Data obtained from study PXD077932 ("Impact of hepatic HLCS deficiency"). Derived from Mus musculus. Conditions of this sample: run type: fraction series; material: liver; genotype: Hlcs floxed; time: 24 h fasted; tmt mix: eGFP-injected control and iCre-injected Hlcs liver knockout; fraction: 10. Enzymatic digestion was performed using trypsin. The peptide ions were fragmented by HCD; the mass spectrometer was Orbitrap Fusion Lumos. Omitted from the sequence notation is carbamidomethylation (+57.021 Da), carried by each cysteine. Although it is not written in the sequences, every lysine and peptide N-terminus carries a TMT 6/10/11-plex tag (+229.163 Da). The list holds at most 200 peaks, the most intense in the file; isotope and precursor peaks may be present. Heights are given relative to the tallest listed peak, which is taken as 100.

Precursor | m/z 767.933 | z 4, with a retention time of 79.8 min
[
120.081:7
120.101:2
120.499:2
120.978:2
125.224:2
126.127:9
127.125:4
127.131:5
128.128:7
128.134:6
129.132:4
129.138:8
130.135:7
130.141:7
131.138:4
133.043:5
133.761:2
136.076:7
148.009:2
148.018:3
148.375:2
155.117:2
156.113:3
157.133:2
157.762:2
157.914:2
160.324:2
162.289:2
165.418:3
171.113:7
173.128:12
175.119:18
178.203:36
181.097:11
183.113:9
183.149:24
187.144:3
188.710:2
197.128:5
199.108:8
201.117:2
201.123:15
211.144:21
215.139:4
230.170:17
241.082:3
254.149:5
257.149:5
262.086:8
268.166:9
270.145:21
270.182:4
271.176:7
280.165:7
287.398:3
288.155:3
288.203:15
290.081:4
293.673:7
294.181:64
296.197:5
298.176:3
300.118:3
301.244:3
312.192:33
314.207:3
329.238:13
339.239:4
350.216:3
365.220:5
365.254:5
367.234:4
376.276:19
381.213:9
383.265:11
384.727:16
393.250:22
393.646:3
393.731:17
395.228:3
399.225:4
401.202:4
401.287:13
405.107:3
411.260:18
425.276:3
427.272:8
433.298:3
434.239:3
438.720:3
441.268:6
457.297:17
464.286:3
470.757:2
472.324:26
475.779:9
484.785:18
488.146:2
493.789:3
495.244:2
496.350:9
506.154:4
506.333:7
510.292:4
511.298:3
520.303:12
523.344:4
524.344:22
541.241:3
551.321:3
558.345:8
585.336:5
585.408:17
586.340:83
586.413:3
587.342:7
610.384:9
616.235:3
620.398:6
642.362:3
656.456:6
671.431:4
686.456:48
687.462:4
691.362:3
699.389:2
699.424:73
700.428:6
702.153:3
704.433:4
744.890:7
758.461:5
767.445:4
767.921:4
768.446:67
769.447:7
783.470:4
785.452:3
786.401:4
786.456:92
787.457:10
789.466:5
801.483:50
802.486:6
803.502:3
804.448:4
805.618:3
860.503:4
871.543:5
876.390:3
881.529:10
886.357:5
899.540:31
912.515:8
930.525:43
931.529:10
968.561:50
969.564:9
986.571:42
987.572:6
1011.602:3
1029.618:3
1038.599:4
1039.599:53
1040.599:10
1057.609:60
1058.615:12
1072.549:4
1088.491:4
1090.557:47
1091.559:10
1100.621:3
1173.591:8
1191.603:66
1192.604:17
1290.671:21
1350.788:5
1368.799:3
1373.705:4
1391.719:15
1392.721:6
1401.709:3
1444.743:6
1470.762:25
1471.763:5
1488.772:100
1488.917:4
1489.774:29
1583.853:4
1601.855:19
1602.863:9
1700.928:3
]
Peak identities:
126.13  reporter ion
127.13  reporter ion
127.13  reporter ion
128.13  reporter ion
128.13  reporter ion
129.13  reporter ion
129.14  reporter ion
130.14  reporter ion
130.14  reporter ion
131.14  reporter ion
133.04  immonium C(cam)
171.11  PT-CO internal
173.13  LS-CO internal
175.12  y1
181.10  PT-H2O internal
183.11  LS-H2O internal
183.15  PL-CO internal
187.14  LT-CO internal
197.13  LT-H2O internal
199.11  PT internal
201.12  LS internal
211.14  PL internal
215.14  LT internal
230.17  tag ion
262.09  TC internal
270.15  SLS-H2O internal
271.18  y2-NH3
280.17  PTV-H2O internal
288.16  SLS internal
288.20  y2
290.08  CE internal
294.18  PLT-H2O internal
296.20  LSL-H2O internal
298.18  PTV internal
301.24  a1
312.19  PLT internal
314.21  LSL internal
329.24  b1
399.23  PTVT internal
401.20  DTIA internal
401.29  y3
405.11  CED internal
411.26  PLTV internal
457.30  b2
472.32  y4
506.15  TCED internal
524.34  PLTVL internal
558.35  a3
585.41  y5
586.34  b3
586.41  y5 isotope
587.34  b3 isotope
671.43  a4
686.46  y6
687.46  y6 isotope
699.42  b4
700.43  b4 isotope
744.89  y13++
758.46  a5
783.47  y7-H2O
786.46  b5
787.46  b5 isotope
801.48  y7
802.49  y7 isotope
871.54  a6
881.53  b6-H2O
899.54  b6
912.52  y8-H2O
930.53  y8
931.53  y8 isotope
968.56  b7-H2O
969.56  b7-H2O isotope
986.57  b7
987.57  b7 isotope
1029.62  a8
1039.60  b8-H2O
1040.60  b8-H2O isotope
1057.61  b8
1058.62  b8 isotope
1072.55  y9-H2O
1090.56  y9
1091.56  y9 isotope
1173.59  y10-H2O
1191.60  y10
1192.60  y10 isotope
1290.67  y11
1350.79  b11-H2O
1368.80  b11
1373.71  y12-H2O
1391.72  y12
1392.72  y12 isotope
1470.76  y13-H2O
1471.76  y13-H2O isotope
1488.77  y13
1489.77  y13 isotope
1583.85  y14-H2O
1601.86  y14
1602.86  y14 isotope
1700.93  y15
Putative peptide: VQELSLSAPLTVLPTVTCEDTIAILR - 99%
Modifications: only the fixed ones
Intensity explained: 76%
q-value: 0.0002
Source protein: Cystathionine beta-synthase (Cbs, Q91WT9)
Taxon: Mus musculus
Stretches of unproven order: P9-T11